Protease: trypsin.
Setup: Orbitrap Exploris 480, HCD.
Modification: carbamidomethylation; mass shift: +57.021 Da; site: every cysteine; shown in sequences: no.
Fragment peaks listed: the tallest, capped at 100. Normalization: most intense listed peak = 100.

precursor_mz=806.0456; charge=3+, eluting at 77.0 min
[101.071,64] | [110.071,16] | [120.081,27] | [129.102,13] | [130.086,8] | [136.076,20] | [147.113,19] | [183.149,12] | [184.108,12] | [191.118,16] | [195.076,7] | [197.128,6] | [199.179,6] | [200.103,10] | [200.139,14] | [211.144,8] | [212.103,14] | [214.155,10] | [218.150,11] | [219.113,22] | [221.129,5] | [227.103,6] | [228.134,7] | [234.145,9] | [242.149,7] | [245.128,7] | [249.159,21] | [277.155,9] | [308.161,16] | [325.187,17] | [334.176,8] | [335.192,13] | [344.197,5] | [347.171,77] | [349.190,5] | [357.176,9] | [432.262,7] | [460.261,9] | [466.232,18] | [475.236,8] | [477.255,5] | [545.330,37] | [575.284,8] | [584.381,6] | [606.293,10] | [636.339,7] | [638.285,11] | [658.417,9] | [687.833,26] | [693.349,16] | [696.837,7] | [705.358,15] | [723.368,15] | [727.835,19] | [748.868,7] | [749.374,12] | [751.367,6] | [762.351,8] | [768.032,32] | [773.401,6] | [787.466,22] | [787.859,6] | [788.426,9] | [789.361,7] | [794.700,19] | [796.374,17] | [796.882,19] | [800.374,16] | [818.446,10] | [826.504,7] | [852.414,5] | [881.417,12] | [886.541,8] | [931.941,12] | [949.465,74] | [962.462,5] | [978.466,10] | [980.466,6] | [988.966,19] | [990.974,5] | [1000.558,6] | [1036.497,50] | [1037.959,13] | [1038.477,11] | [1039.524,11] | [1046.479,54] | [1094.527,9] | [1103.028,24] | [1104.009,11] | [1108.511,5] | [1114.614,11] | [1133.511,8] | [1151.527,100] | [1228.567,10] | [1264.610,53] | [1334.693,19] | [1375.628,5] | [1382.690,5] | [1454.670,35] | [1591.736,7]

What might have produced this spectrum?
NPLDNTAVHPESYCIVEQMAK (prob. 99%)

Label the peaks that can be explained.
| m/z | ion |
|---|---|
| 1151.527 | y20²⁺ |
| 101.071 | Q immonium |
| 1046.479 | y18²⁺ |
| 1454.670 | y12 |
| 768.032 | y20³⁺ |
| 1103.028 | y19²⁺ |
| 136.076 | Y immonium |
| 727.835 | y12²⁺ |
| 988.966 | y17²⁺ |
| 796.882 | y13²⁺ isotope |
| 147.113 | y1 |
| 796.374 | y13²⁺ |
| 325.187 | b3 |
| 110.071 | H immonium |
| 308.161 | b3-NH3 |
| 800.374 | precursor-NH3³⁺ |
| 705.358 | y6 |
| 212.103 | b2 |
| 200.139 | y2-H2O |
| 129.102 | y1-H2O |
| 1037.959 | y18-NH3²⁺ |
| 881.417 | y15²⁺ |
| 931.941 | y16²⁺ |
| 184.108 | a2 |
| 218.150 | y2 |
| 638.285 | b6-NH3 |
| 606.293 | y5 |
| 1228.567 | y10 |
| 978.466 | y8 |
| 818.446 | y7 |
| 357.176 | int. VEQ |
| 130.086 | y1-NH3 |
| 1591.736 | y13 |
| 195.076 | b2-NH3 |
| 787.859 | y13-NH3²⁺ |
| 477.255 | y4 |
| 349.190 | y3 |
| 962.462 | b9 |
Looks chimeric with: FAQIDSPESGIMTSK [z=2] - b2 219.113, y2 234.145, y3 335.192, b3 347.171, y4 466.232, b5 575.284, y6 636.339, y7 723.368, y8 852.414, y9 949.465, y10 1036.497, y12 1264.610